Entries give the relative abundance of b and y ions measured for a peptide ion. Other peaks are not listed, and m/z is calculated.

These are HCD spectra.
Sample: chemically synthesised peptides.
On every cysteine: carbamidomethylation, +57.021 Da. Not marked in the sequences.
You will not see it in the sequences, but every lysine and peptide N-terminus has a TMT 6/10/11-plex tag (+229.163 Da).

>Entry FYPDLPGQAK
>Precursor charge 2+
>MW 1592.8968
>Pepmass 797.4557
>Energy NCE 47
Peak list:
376.276   27 y1
377.239   100 b1
447.313   22 y2
540.302   33 b2
575.371   5 y3
632.393   11 y4
637.355   1 b3
729.446   30 y5
752.382   36 b4
842.530   3 y6
865.466   2 b5
1054.609   1 y8
END

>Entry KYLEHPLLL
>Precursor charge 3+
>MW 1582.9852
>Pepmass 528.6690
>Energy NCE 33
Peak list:
245.186   5 y2
432.291   2 b3^2
455.323   4 y4
496.813   23 b4^2
565.342   100 b5^2
613.869   3 b6^2
670.411   5 b7^2
992.618   2 b4
END

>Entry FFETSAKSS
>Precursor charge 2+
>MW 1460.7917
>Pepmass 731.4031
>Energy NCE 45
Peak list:
377.239   100 b1
524.307   39 b2
550.340   21 y3
621.377   18 y4
635.366   3 b7^2
653.350   51 b3
708.409   12 y5
754.397   21 b4
809.457   11 y6
841.429   21 b5
912.466   9 b6
938.499   7 y7
1085.568   5 y8
END

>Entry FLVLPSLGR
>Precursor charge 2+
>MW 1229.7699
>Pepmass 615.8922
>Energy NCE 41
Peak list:
175.119   41 y1
232.140   8 y2
345.224   7 y3
377.239   61 b1
432.257   5 y4
490.323   72 b2
529.309   48 y5
589.391   100 b3
642.393   24 y6
702.475   75 b4
741.462   27 y7
854.546   38 y8
886.560   14 b6
END

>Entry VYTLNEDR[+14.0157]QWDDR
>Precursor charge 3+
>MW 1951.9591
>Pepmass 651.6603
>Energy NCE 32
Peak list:
175.119   41 y1
290.146   99 y2
329.239   10 b1
405.173   3 y3
445.217   17 y6^2
492.302   7 b2
502.731   18 y7^2
591.252   4 y4
593.350   9 b3
617.835   5 b8^2
681.864   4 b9^2
706.434   7 b4
719.311   5 y5
774.904   4 b10^2
812.871   7 y12^2
820.477   4 b5
832.418   100 b11^2
889.931   27 b12^2
949.519   7 b6
1064.546   9 b7
END

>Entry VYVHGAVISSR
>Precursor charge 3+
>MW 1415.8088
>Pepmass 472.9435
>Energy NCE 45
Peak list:
175.119   32 y1
262.151   4 y2
329.239   81 b1
349.183   11 y3
364.718   16 b4^2
393.229   14 b5^2
413.730   1 y8^2
428.748   3 b6^2
462.267   12 y4
463.264   5 y9^2
478.282   1 b7^2
492.302   100 b2
561.336   8 y5
591.370   52 b3
632.373   7 y6
689.394   25 y7
826.453   3 y8
END

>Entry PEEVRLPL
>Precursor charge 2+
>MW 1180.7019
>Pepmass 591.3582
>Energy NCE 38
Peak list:
132.102   4 y1
229.155   76 y2
342.239   6 y3
420.742   100 b5^2
456.266   22 b2
477.285   14 b6^2
498.340   4 y4
525.811   7 b7^2
585.308   54 b3
597.408   42 y5
684.377   15 b4
726.451   11 y6
840.478   4 b5
855.493   4 y7
953.562   13 b6
END

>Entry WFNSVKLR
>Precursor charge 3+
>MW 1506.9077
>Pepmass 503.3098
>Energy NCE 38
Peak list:
175.119   100 y1
288.203   11 y2
323.234   4 y3^2
372.768   6 y4^2
416.250   33 b1
473.306   12 y6^2
546.840   54 y7^2
563.318   31 b2
610.863   90 b6^2
645.461   5 y3
667.405   45 b7^2
744.529   4 y4
764.393   24 b4
831.561   6 y5
863.461   8 b5
945.604   8 y6
1092.673   15 y7
END